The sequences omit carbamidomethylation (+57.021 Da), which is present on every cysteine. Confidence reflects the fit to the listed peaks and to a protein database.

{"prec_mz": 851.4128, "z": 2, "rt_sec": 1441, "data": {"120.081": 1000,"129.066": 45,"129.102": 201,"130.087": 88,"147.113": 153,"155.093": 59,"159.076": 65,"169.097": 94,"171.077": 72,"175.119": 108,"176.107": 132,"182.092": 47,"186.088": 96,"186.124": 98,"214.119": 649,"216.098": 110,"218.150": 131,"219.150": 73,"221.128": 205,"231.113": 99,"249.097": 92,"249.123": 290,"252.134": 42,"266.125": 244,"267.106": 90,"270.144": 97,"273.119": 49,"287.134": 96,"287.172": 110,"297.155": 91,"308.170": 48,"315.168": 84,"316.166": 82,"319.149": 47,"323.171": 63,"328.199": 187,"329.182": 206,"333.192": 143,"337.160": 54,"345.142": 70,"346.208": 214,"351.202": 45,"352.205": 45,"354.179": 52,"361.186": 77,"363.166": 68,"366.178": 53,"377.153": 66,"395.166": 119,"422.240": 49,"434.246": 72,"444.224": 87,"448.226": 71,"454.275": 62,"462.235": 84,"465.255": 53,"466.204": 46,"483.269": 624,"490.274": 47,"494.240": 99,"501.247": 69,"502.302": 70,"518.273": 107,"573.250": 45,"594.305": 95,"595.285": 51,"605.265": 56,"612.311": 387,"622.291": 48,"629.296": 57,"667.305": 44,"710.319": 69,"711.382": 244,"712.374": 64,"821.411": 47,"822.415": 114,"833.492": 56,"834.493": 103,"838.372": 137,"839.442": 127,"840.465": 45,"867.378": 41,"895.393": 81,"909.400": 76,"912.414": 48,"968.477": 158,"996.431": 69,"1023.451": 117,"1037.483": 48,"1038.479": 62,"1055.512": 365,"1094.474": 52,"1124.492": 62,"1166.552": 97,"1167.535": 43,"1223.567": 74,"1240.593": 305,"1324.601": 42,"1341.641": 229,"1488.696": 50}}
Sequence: GGVFTGQSEQVEHQAK (99%)
Calculated monoisotopic mass: 1700.8118 Da
Mass error: -0.4 ppm
Share of listed intensity explained: 68%
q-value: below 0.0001
Protein's organism: Proteus mirabilis
Precursor neutral mass: 1700.811 Da
Annotation: 120.081 imm F, 129.102 y1-H2O, 130.087 y1-NH3, 147.113 y1, 159.076 internal TG, 186.088 internal GQ, 186.124 a3, 214.119 b3, 216.098 internal QS, 218.150 y2, 221.128 internal FT-CO, 231.113 internal FT-H2O, 249.123 internal FT, 266.125 internal HQ, 273.119 internal GQS, 287.134 internal TGQ, 328.199 y3-H2O, 329.182 y3-NH3, 333.192 a4, 337.160 internal HQA, 345.142 internal QSE, 346.208 y3, 361.186 b4, 366.178 internal VEH, 395.166 internal EHQ, 444.224 b5-H2O, 462.235 b5, 465.255 y4-H2O, 466.204 internal EHQA, 483.269 y4, 501.247 b6-H2O, 594.305 y5-H2O, 595.285 y5-NH3, 612.311 y5, 711.382 y6, 822.415 y7-NH3, 839.442 y7, 968.477 y8, 1038.479 y9-NH3, 1055.512 y9, 1166.552 y10-NH3, 1223.567 y11-NH3, 1240.593 y11, 1341.641 y12

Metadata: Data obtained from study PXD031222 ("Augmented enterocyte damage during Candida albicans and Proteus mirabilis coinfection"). Organisms in this study: Candida albicans and Proteus mirabilis HI4320. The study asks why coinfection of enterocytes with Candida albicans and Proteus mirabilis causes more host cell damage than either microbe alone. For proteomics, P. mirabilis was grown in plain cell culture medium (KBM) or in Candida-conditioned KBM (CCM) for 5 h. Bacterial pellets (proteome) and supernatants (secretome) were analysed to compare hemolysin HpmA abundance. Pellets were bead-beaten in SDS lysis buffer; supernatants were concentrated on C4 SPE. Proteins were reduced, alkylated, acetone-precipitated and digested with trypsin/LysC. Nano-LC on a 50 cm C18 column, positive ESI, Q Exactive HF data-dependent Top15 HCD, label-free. Conditions of this sample: strain: HI4320; medium: KBM cell culture medium; treatment: none (unconditioned medium); time: 5 h. Enzymatic digestion was performed using trypsin. Spectra from Q Exactive HF.